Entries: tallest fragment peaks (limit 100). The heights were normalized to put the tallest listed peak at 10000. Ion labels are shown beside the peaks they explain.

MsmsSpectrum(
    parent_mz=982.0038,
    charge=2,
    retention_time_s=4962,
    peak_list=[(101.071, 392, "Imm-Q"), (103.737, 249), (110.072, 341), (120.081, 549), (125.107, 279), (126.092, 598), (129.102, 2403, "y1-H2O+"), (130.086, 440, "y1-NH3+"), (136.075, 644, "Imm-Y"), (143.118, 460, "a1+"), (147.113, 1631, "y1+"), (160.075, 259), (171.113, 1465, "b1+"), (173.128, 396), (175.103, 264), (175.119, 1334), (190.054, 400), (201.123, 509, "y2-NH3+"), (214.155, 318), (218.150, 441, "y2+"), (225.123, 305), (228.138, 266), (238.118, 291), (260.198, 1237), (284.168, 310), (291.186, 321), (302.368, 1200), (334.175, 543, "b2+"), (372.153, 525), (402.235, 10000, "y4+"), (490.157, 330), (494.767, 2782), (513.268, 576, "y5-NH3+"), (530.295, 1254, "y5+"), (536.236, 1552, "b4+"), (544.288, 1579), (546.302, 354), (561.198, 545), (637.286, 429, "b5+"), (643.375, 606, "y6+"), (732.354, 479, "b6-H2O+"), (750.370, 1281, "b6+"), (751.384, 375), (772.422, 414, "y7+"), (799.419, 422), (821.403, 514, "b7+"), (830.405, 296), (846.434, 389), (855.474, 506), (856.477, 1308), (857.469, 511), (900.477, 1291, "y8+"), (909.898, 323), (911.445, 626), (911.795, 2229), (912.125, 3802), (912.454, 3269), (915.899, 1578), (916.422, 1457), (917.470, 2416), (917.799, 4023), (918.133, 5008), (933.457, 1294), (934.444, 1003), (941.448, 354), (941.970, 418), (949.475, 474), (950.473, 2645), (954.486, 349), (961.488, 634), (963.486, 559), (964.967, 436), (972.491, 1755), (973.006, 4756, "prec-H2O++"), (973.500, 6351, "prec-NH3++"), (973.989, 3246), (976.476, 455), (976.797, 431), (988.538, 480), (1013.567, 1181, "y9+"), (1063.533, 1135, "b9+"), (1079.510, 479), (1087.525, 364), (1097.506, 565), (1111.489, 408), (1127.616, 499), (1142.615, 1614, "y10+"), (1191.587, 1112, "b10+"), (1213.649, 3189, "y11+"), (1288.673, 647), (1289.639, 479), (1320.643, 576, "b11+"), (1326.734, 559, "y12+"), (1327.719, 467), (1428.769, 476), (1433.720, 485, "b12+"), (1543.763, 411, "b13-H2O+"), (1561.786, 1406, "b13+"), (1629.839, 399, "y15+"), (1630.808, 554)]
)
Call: [+42.0106]-KYSDTIAELQELQPSAK (prob. 0.99)
Elemental formula: C86H139N21O31
Monoisotopic mass: 1961.9946 Da
Precursor mass error: -0.8 ppm
Protein match: Citron Rho-interacting kinase (CIT, O14578)
Organism: Homo sapiens
Measured neutral mass: 1961.993 Da
Stretches of unproven order: S3-D4, P14-S15

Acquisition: Source species: Homo sapiens. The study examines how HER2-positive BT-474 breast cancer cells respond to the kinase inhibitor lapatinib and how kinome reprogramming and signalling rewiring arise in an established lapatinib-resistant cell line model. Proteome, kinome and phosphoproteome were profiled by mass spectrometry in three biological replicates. Sample conditions: material: cultured breast cancer cells. The protease used was trypsin. Dissociation method: HCD.